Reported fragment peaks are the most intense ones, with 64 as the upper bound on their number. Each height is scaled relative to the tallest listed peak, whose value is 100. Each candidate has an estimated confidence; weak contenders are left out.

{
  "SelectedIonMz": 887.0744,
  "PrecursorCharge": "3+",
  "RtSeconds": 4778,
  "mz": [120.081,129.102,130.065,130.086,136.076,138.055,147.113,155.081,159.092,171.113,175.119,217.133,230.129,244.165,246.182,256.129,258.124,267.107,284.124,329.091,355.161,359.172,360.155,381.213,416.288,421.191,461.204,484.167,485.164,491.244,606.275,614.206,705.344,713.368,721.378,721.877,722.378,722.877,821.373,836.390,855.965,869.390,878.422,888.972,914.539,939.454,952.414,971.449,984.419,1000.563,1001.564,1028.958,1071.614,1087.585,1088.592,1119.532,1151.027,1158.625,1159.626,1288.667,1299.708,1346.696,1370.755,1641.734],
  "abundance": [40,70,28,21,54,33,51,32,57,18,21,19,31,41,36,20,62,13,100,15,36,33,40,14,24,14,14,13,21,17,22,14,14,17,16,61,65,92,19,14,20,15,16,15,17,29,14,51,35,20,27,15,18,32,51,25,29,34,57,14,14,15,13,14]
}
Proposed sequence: WATPFDPELTKQDM[+15.9949]FMVDENTK
Match probability: 0.85
Runners-up: WATPFDPELTKQDMFM[+15.9949]VDENTK 0.05
PTMs: oxidation on M14 | Intensity explained: 32% | Cleavages seen: 9 of 21 | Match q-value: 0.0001 | Protein match: Thyroxine-binding globulin (LOC127375470, A0A8P4KNY5) | Position in protein: 216-237 | Organism: Dicentrarchus labrax | Neutral mass: 2658.201 Da | Stretches of unproven order: W1-A2, P4-F5, P7-F15, E19-T21
Explained peaks under the best match: immonium F 120.081; y1-H2O 129.102; y1-NH3 130.086; y1 147.113; immonium W 159.092; a2 230.129; b2 258.124; b3 359.172; internal PFD 360.155; internal TPFD 461.204; y4 491.244; y5 606.275; y6 705.344; y7 836.390; y16-CH4SO 2+ 939.454; y16 2+ 971.449; y17 2+ 1028.958; y19 2+ 1151.027

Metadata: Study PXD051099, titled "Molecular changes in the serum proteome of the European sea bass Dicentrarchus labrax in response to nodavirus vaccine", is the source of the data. The sample is from Dicentrarchus labrax. The sample: material: blood serum. Digest: trypsin. Instrument | Orbitrap Exploris 480.